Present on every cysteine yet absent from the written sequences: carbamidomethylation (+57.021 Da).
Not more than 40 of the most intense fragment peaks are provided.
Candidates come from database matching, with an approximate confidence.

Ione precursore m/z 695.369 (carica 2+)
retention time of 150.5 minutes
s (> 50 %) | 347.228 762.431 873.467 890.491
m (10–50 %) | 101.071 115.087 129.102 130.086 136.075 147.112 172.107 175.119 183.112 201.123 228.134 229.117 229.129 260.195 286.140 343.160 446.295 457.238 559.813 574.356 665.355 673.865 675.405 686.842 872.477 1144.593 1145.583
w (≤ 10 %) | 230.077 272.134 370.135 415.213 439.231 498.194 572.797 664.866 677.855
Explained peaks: 147.112 = y_1; 260.195 = y_2; 347.228 = y_3; 446.295 = y_4; 574.356 = y_6; 675.405 = y_7; 762.431 = y_8; 890.491 = y_9; 229.117 = b_2; 286.140 = b_3; 343.160 = b_4; 129.102 = y_1-H2O; 130.086 = y_1-NH3; 872.477 = y_9-H2O; 873.467 = y_9-NH3; 1144.593 = y_12-NH3; 572.797 = y_12-NH3++; 201.123 = a_2; 228.134 = int. GAV; 230.077 = int. DGG; 272.134 = int. GGR[Deamidated]; 101.071 = Imm-Q
Leading candidate: LDGGR[Deamidated]QSTGAVSLK
ID confidence: 99%
Modifications: citrullination on R5
Calculated mass: 1388.7260 Da
Bonds covered: 11 of 13
Species: Homo sapiens

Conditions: The sample analysed here came from Homo sapiens. Experimental condition: extract: multidrug inhibitor bead kinase enrichment; method: 2 m monolithic silica-C18 column, Q Exactive. The peptides result from digestion with trypsin. Fragmentation = HCD.